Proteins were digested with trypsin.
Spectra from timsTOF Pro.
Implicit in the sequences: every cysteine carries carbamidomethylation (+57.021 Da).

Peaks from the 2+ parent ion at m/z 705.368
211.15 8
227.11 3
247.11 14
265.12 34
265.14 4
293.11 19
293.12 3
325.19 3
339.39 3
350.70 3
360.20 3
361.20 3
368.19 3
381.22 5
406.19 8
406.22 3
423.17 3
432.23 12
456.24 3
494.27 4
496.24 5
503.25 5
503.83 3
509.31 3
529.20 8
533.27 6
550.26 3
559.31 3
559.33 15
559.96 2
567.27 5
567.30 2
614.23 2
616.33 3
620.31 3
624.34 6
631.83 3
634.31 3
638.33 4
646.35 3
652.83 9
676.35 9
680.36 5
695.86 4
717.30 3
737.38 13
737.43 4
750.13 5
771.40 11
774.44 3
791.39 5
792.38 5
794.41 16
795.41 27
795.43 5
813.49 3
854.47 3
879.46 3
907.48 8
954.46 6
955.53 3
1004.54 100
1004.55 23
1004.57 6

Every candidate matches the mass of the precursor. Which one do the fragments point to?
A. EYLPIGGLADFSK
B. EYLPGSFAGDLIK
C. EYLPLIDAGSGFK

Answer A: EYLPIGGLADFSK.

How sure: 0.99
Annotated peaks: 381.22 -> y3, 496.24 -> y4, 567.27 -> y5, 680.36 -> y6, 737.38 -> y7, 794.41 -> y8, 907.48 -> y9, 1004.54 -> y10, 559.31 -> y11^2, 293.11 -> b2, 406.19 -> b3, 503.25 -> b4, 616.33 -> b5, 494.27 -> y10-NH3^2, 265.12 -> a2, 509.31 -> int PIGGLA